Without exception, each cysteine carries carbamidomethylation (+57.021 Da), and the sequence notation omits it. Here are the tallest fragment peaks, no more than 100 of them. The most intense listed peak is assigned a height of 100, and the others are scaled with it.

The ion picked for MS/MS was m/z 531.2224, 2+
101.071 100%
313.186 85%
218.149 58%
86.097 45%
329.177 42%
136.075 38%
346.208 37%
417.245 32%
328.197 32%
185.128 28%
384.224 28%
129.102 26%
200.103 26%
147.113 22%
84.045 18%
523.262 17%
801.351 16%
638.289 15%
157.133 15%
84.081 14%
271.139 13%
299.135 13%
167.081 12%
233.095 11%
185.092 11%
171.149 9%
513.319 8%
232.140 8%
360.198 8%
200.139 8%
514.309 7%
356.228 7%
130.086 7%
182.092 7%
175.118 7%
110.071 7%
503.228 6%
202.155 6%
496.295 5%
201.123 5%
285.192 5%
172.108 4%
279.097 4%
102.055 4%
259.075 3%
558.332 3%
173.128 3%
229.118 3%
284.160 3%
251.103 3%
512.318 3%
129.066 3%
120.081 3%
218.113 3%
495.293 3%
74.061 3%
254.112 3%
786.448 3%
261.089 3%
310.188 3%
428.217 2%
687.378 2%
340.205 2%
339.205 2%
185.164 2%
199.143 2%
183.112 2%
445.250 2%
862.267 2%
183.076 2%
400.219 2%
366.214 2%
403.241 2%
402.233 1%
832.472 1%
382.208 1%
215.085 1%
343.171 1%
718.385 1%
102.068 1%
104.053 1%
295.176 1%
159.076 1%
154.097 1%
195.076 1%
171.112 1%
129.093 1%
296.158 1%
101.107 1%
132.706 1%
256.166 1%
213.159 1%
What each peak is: y1+ +R 175.118; y2+ +G 232.140; y3+ +Q 360.198; y4+ +Y 523.262; y5+ +D 638.289; y6+ +Y 801.351; b2+ +EM 261.089; y3-NH3+ 343.171; a1+ 102.055; a2+ 233.095; imm. E-H2O 84.045; imm. Q 101.071; imm. M 104.053; imm. Y 136.075
Sequences that fit:
- EMYDYQGR (high)
Modified residues: none; Elemental formula: C45H64N12O16S; Calculated mass: 1060.4284 Da; Precursor error: +1.7 ppm; Intensity explained: 25%; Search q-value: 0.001; Protein match: Pre-mRNA-processing factor 17 (Cdc40, Q9DC48); Taxon: Mus musculus; Observed mass: 1060.430 Da; Residues the ladder does not order: E1-M2

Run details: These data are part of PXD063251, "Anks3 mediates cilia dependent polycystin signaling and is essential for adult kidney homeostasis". Organism(s): Mus musculus. For digestion, trypsin was used. The instrument in this experiment was Q Exactive Plus.